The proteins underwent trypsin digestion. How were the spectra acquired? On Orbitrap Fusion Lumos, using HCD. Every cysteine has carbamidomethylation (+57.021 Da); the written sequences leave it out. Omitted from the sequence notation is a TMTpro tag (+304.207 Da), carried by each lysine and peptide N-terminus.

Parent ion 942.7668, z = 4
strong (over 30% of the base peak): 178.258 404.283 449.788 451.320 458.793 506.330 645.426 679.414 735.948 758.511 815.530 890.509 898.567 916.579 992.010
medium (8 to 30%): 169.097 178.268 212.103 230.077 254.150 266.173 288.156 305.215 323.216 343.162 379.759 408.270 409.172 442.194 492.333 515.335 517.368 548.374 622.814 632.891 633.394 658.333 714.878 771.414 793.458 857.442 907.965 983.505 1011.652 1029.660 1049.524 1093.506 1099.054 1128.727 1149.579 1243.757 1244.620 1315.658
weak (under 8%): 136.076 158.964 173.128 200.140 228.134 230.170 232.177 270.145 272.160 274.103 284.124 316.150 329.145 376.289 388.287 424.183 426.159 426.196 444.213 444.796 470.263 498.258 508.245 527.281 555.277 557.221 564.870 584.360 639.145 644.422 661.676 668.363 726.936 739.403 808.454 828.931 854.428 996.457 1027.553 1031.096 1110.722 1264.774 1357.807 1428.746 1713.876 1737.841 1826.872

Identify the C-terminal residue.
The residue is lysine (K).

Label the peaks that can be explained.
y1+ = 451.320 | y3+ = 679.414 | y4+ = 793.458 | y5+ = 890.509 | y8+ = 1244.620 | y8++ = 622.814 | y9+ = 1315.658 | y9++ = 658.333 | y10+ = 1428.746 | y10++ = 714.878 | y11++ = 771.414 | y12++ = 828.931 | y13+ = 1713.876 | y13++ = 857.442 | y14++ = 907.965 | y16++ = 992.010 | y16+++ = 661.676 | y17++ = 1049.524 | y18++ = 1099.054 | y19++ = 1149.579 | b1+ = 404.283 | b2+ = 517.368 | b3+ = 645.426 | b4+ = 758.511 | b5+ = 815.530 | b6+ = 916.579 | b7+ = 1029.660 | b8+ = 1128.727 | b9+ = 1243.757 | b10+ = 1357.807 | y16-NH3++ = 983.505 | b6-H2O+ = 898.567 | b7-H2O+ = 1011.652 | b8-H2O+ = 1110.722 | a1+ = 376.289 | internal PA = 169.097 | internal NL-CO = 200.140 | internal PN = 212.103 | internal NL = 228.134 | internal DN = 230.077 | internal LGT-H2O = 254.150 | internal PAT = 270.145 | internal LGT = 272.160 | internal TGD = 274.103 | internal DPA = 284.124 | internal TVD = 316.150 | internal VDN = 329.145 | internal DNL = 343.162 | internal AGCH = 426.159 | internal PATGD = 442.194 | internal DNLT = 444.213 | internal PATGDI = 555.277 | cleaved tag = 305.215

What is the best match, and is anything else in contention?
VIQLGTLVDNLTVDPATGDILAGCHPNPMK (prob. 0.99)